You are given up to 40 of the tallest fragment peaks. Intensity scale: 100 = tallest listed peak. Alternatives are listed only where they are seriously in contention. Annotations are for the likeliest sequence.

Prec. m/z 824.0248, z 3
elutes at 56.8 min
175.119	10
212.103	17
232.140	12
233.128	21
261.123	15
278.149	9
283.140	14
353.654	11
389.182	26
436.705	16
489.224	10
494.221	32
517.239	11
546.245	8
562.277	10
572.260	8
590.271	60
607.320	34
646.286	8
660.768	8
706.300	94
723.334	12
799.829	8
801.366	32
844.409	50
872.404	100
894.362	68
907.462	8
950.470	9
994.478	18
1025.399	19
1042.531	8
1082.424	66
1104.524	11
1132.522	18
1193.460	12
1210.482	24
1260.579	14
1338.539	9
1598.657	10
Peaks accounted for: {"b8": 872.404, "y6": 706.300, "y8": 894.362, "y10": 1082.424, "b5": 590.271, "a8": 844.409, "y4": 494.221, "b7": 801.366, "internal-PYQ": 389.182, "y11": 1210.482, "internal-PY-CO": 233.128, "y9": 1025.399, "b10": 1132.522, "internal-PN": 212.103, "b8²⁺": 436.705, "internal-PY": 261.123, "internal-PNA": 283.140, "b11": 1260.579, "b13²⁺": 723.334, "y11-NH3": 1193.460, "y2": 232.140, "a10": 1104.524, "y6²⁺": 353.654, "internal-PYQQ": 517.239, "y1": 175.119, "a5": 562.277, "y14": 1598.657, "b4": 489.224, "y12": 1338.539, "b5-H2O": 572.260, "y14²⁺": 799.829, "y12-H2O²⁺": 660.768}
Proposed peptide: RNSMTPNAPYQQGMGMPDMMGR, 99%
Modifications: none | Molecular formula: C99H160N32O32S5 | Monoisotopic mass: 2469.0480 Da | Precursor mass error: +1.9 ppm | Share of listed intensity explained: 89% | Bond coverage: 13 of 21 | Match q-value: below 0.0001 | Residues whose order the peaks leave open: R1-M4, P6-N7, P9-Y10, G15-M16, P17-D18

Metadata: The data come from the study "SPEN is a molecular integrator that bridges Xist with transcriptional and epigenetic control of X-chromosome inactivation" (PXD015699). Organism: Mus musculus. Conditions of this sample: material: nuclear extract; extract: GFP-trap immunoprecipitate. Digested with trypsin. The measurements used Q Exactive HF-X as the mass spectrometer and HCD for fragmentation.